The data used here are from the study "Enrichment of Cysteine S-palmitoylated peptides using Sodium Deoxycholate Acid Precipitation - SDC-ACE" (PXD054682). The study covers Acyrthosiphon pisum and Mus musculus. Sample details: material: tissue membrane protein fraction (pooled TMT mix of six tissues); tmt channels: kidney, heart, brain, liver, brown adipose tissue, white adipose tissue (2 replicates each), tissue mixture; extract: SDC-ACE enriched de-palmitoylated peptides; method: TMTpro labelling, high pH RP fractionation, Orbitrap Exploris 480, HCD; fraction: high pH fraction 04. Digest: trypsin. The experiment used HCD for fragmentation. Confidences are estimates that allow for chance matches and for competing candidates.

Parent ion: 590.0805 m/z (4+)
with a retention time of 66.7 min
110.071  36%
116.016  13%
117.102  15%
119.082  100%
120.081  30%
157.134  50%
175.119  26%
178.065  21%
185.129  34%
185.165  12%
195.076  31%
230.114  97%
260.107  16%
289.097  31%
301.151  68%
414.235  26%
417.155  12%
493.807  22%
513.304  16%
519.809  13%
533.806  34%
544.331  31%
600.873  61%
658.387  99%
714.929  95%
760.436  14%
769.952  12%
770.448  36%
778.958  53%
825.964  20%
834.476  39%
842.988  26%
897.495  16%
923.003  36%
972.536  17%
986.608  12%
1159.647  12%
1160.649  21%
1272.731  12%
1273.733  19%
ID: TQAIVC(cam)QQLDLTHLK(tmtpro)ER
Estimated probability: 0.99
Chemical formula: C95[13C]7H174N28[15N]2O31S | Calculated mass: 2356.2858 Da | Matched intensity: 71% | Cleavages seen: 12 of 16 | Source protein: ATP-binding cassette sub-family E member 1 (Abce1, P61222) | Measured neutral mass: 2356.293 Da | Residues whose order the peaks leave open: T1-Q2, H13-E16
Interpreted peaks:
110.071  36% (Imm-H)
116.016  13% (?)
117.102  15% (?)
119.082  100% (?)
120.081  30% (?)
157.134  50% (int AI-28)
175.119  26% (y1)
178.065  21% (?)
185.129  34% (int AI)
185.165  12% (?)
195.076  31% (?)
230.114  97% (b2)
260.107  16% (int VC(cam))
289.097  31% (int C(cam)Q)
301.151  68% (b3)
414.235  26% (b4)
417.155  12% (int C(cam)QQ)
493.807  22% (y5^2)
513.304  16% (b5)
519.809  13% (?)
533.806  34% (?)
544.331  31% (y6^2)
600.873  61% (y7^2)
658.387  99% (y8^2)
714.929  95% (y9^2)
760.436  14% (?)
769.952  12% (y10-18^2)
770.448  36% (y10-17^2)
778.958  53% (y10^2)
825.964  20% (?)
834.476  39% (y11-17^2)
842.988  26% (y11^2)
897.495  16% (?)
923.003  36% (y12^2)
972.536  17% (y13^2)
986.608  12% (y5)
1159.647  12% (?)
1160.649  21% (?)
1272.731  12% (?)
1273.733  19% (?)